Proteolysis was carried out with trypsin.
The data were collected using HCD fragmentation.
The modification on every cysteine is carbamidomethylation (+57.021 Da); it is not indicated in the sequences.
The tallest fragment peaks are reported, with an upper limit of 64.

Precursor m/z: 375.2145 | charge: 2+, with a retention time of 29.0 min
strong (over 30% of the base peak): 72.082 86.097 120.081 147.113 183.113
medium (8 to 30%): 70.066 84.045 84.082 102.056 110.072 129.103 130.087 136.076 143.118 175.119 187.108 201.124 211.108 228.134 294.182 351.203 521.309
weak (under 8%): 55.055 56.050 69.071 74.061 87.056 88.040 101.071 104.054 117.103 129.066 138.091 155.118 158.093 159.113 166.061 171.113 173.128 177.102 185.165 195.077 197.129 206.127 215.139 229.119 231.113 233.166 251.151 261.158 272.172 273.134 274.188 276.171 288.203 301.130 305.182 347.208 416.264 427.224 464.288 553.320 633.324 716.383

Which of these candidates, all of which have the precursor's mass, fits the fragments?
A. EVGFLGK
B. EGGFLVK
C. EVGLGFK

EVGLGFK, option C. Matched b and y ions: 5 for A, 1 for B and 7 for C.

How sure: high, 99%
Marked peaks:
  72.082 imm(V)
  84.045 imm(E-18)
  84.082 imm(K-17)
  86.097 imm(L/I)
  102.056 a_1
  120.081 imm(F)
  129.103 y_1-18
  130.087 y_1-17
  143.118 GL-28 internal
  147.113 y_1
  171.113 GL internal
  201.124 a_2
  211.108 b_2-18
  228.134 GLG internal
  229.119 b_2
  261.158 y_5(2+)
  276.171 y_2-18
  294.182 y_2
  351.203 y_3
  464.288 y_4
  521.309 y_5